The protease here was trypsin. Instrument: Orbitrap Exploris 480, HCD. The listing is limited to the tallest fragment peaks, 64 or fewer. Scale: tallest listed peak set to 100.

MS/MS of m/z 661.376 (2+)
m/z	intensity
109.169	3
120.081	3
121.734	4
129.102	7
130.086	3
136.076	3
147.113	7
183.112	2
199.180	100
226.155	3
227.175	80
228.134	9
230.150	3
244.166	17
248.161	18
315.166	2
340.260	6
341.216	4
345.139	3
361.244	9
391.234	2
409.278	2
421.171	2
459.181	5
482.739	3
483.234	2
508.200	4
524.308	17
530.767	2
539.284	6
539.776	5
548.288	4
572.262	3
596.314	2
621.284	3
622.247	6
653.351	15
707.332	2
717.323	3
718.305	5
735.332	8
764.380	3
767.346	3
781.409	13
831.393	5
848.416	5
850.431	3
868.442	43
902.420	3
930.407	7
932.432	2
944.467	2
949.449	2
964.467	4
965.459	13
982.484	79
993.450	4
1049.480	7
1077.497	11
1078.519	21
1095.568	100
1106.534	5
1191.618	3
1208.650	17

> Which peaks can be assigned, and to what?
129.10  y1-H2O
130.09  y1-NH3
136.08  immonium Y
147.11  y1
199.18  a2
227.18  b2
228.13  internal LN
230.15  y2-H2O
248.16  y2
315.17  internal LNS
340.26  b3
341.22  internal LLN
345.14  internal SQE
361.24  y3
421.17  internal QEY
459.18  internal NSQE
482.74  y8-H2O 2+
483.23  y8-NH3 2+
508.20  internal SQEY
524.31  y4
539.28  y9-H2O 2+
539.78  y9-NH3 2+
548.29  y9 2+
596.31  y10-NH3 2+
653.35  y5
764.38  y6-NH3
781.41  y6
850.43  y7-H2O
868.44  y7
944.47  b8-NH3
964.47  y8-H2O
965.46  y8-NH3
982.48  y8
1095.57  y9
1191.62  y10-NH3
1208.65  y10

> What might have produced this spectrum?
ILLNSQEYITK (0.99)

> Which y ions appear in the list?
y1, y2, y3, y4, y5, y6, y7, y8, y9 and y10.